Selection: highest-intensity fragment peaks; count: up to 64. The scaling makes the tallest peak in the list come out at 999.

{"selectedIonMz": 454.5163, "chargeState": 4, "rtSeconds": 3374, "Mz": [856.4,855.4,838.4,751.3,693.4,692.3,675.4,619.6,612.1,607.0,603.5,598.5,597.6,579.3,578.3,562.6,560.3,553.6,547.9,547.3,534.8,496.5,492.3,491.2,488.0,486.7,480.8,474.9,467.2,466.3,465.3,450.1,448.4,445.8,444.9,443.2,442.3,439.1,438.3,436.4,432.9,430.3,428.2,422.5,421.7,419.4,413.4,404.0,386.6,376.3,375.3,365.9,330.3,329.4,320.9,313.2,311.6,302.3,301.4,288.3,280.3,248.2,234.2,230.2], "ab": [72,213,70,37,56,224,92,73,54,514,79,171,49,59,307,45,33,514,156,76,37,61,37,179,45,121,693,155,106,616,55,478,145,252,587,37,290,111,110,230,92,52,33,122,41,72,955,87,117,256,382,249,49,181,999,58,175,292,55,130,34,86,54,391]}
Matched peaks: 302.3 b3²⁺, 320.9 b4³⁺, 375.3 b5³⁺, 376.3 y1, 413.4 b6³⁺, 428.2 y5²⁺, 438.3 a2, 450.1 parent-H2O⁴⁺, 466.3 b2, 467.2 b2 iso1, 480.8 b4²⁺, 491.2 y2, 492.3 y2 iso1, 560.3 y3-H2O, 562.6 b5²⁺, 578.3 y3, 579.3 y3 iso1, 607.0 y6²⁺, 675.4 y7²⁺, 692.3 y4, 693.4 y4 iso1, 838.4 y5-NH3, 855.4 y5, 856.4 y5 iso1
Proposed peptides:
1) [TMT6plex]-VHHK[TMT6plex]YNSDK[TMT6plex] | secure
Calculated monoisotopic mass: 1814.0408 Da
Bonds covered: 7 of 8
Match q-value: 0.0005
From protein: Cathepsin D (Ctsd, P24268)
Protein's organism: Rattus norvegicus
Peptide ends: one end was not made by the enzyme

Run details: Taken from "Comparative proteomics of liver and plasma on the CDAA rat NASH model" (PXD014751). The biological material was derived from Rattus norvegicus. Experimental condition: strain: Han Wistar (RjHan:WI); time: 12 weeks on diet; diet: CDAA and CSAA animals mixed in one TMT plex. Protease for the digest: trypsin. Instrument used: Orbitrap Fusion Lumos. Fragmentation used: CID. Fragment tolerance: 0.5 m/z.